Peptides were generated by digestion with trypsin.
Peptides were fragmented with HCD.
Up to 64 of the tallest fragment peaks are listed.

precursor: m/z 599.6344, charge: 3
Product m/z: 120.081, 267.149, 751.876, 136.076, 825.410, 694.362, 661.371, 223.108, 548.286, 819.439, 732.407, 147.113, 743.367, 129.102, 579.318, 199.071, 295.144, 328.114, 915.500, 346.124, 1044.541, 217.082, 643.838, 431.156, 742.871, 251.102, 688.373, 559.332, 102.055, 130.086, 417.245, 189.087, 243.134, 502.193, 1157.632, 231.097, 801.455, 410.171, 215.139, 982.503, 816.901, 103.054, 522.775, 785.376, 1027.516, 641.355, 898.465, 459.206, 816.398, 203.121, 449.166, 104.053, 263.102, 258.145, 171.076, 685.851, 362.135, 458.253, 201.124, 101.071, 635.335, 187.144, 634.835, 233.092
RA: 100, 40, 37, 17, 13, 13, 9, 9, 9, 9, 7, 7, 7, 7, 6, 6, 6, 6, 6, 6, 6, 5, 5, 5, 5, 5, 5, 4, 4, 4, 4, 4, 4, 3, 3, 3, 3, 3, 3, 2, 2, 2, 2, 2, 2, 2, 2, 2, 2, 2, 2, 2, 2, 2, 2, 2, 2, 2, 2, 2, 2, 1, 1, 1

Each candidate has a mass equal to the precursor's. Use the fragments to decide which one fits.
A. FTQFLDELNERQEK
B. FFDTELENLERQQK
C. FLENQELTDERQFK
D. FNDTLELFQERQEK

B
Matching b and y ions: 2 for A, 16 for B, 2 for C and 2 for D.

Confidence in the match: 99%
Peak identities:
147.113,y1
559.332,y4
688.373,y5
801.455,y6
915.500,y7
458.253,y7 2+
1044.541,y8
522.775,y8 2+
1157.632,y9
579.318,y9 2+
643.838,y10 2+
694.362,y11 2+
751.876,y12 2+
825.410,y13 2+
295.144,b2
410.171,b3
129.102,y1-H2O
130.086,y1-NH3
258.145,y2-NH3
1027.516,y8-NH3
634.835,y10-H2O 2+
685.851,y11-NH3 2+
742.871,y12-H2O 2+
743.367,y12-NH3 2+
816.398,y13-H2O 2+
267.149,a2
189.087,internal DT-CO
199.071,internal DT-H2O
215.139,internal EL-CO
217.082,internal DT
231.097,internal TE
243.134,internal EL
263.102,internal FD
328.114,internal DTE-H2O
346.124,internal DTE
459.206,internal DTEL
101.071,immonium Q
102.055,immonium E
120.081,immonium F
635.335,y10-H2O 2+ isotope
816.901,y13-H2O 2+ isotope